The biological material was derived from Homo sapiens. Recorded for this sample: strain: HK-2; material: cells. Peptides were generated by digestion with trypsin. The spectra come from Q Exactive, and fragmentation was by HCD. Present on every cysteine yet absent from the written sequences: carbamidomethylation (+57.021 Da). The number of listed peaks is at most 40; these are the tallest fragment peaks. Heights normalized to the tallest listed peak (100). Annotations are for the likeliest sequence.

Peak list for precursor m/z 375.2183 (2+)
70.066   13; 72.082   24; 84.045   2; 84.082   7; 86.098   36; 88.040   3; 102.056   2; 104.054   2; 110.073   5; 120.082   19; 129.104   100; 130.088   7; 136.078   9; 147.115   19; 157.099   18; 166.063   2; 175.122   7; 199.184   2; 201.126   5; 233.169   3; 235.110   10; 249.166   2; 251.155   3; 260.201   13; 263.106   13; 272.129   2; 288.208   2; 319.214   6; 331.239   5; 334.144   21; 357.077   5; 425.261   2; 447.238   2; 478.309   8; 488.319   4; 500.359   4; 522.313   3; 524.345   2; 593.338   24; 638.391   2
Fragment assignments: 147.115 (y1 +K) | 260.201 (y2 +L) | 331.239 (y3 +A) | 478.309 (y4 +F) | 593.338 (y5 +D) | 157.099 (b2 +GV) | 272.129 (b3 +D) | 130.088 (y1-17) | 129.104 (a2) | 235.110 (internal DF-28) | 263.106 (internal DF) | 334.144 (internal DFA) | 72.082 (imm V) | 84.082 (imm K-17) | 86.098 (imm L/I) | 88.040 (imm D) | 120.082 (imm F)
Candidates:
#1 GVDFALK | 0.98
Mods: none
Elemental formula: C35H56N8O10
Calculated monoisotopic mass: 748.4119 Da
Precursor error: +13.5 ppm
Cleavages seen: 5 of 6
Measured neutral mass: 748.422 Da
Peptide ends: one end was not made by the enzyme